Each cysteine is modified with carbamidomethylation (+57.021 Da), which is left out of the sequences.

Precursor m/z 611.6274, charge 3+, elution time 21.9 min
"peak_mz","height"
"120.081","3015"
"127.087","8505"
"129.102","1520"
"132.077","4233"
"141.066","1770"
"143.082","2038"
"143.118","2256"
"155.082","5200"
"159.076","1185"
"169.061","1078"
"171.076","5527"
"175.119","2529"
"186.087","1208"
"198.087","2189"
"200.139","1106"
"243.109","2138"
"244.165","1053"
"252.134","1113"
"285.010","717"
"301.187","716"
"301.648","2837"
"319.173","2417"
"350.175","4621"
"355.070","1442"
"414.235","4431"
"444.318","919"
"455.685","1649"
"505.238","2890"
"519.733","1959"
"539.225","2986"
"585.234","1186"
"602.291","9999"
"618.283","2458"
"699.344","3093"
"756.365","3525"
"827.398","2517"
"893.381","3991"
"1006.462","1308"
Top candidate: GPP(+15.99)GPM(+15.99)GPP(+15.99)GLAGPPGESGR
Confidence in the match: 0.10
Next best: GP(+15.99)P(+15.99)GPMGPP(+15.99)GLAGPPGESGR, 0.10; GPP(+15.99)GPMGP(+15.99)P(+15.99)GLAGPPGESGR, 0.10; GPP(+15.99)GP(+15.99)MGPP(+15.99)GLAGPPGESGR, 0.10
Measured neutral mass: 1831.860 Da
Marked peaks, assuming the first: 127.09 a2, 143.08 int P(+15.99)G-28, 155.08 b2, 171.08 int P(+15.99)G, 175.12 y1, 252.13 int GPP, 301.65 y6^2, 319.17 y3, 350.18 y7^2, 505.24 y5, 602.29 y6, 699.34 y7, 756.37 y8, 827.40 y9, 893.38 b10, 1006.46 b11

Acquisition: The sample comes from Homo sapiens. The peptides result from digestion with trypsin. Analysis was carried out on Q Exactive.